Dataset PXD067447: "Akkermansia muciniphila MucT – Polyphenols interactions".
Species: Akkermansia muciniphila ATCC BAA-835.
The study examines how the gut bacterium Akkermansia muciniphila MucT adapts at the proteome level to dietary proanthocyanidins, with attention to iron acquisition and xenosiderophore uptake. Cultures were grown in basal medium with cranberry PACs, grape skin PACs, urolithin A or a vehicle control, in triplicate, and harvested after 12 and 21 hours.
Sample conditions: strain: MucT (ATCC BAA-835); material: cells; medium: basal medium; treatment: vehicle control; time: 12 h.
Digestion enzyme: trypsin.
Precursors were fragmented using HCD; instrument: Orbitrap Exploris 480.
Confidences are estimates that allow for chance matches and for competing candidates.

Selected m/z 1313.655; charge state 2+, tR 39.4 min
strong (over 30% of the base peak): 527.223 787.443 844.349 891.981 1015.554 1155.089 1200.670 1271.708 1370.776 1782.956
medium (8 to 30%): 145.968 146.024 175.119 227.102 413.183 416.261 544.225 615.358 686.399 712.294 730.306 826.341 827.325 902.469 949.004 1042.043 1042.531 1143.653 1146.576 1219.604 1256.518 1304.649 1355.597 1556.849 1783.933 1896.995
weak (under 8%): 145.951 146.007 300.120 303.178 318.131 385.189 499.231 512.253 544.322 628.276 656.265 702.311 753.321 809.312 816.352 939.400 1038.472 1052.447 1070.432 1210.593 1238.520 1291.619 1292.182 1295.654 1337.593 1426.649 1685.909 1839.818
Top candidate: TSEPEWNPEWVAGKLDTAAQLQR - 0.99
Chemical formula: C116H176N32O38 | Calculated monoisotopic mass: 2625.2823 Da | Share of listed intensity explained: 86% | Backbone bonds with an ion: 20 of 22 | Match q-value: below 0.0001 | Source protein: DUF4398 domain-containing protein (Amuc_1904, B2UNK2) | Residues: 66-88 | Observed mass: 2625.295 Da | Order not fixed by the main ion series: T1-S2, P4-E5
Fragment assignments: 1155.09: y20++; 1271.71: y12+; 1782.96: y16+; 1200.67: y11+; 787.44: y7+; 891.98: y16++; 1015.55: y9+; 1370.78: y13+; 844.35: b7+; 527.22: int. PEWN; 1304.65: prec-H2O++; 949.00: y17++; 1042.04: y18++; 902.47: y8+; 1556.85: y14+; 413.18: int. PEW; 730.31: b6+; 826.34: b7-H2O+; 227.10: int. EP; 175.12: y1+; 827.33: b7-NH3+; 712.29: b6-H2O+; 544.23: b5+; 1146.58: y20-NH3++; 1897.00: y17+; 1143.65: y10+; 416.26: y3+; 615.36: y5+; 686.40: y6+; 1355.60: b11+; 1256.52: b10+; 1219.60: y21++; 544.32: y4+; 303.18: y2+; 753.32: int. PEWNPE; 1070.43: b9+; 702.31: a6+; 1210.59: y21-H2O++; 1685.91: y15+; 1238.52: b10-H2O+; 300.12: b3-H2O+; 512.25: int. PEWV; 318.13: b3+; 816.35: a7+; 1337.59: b11-H2O+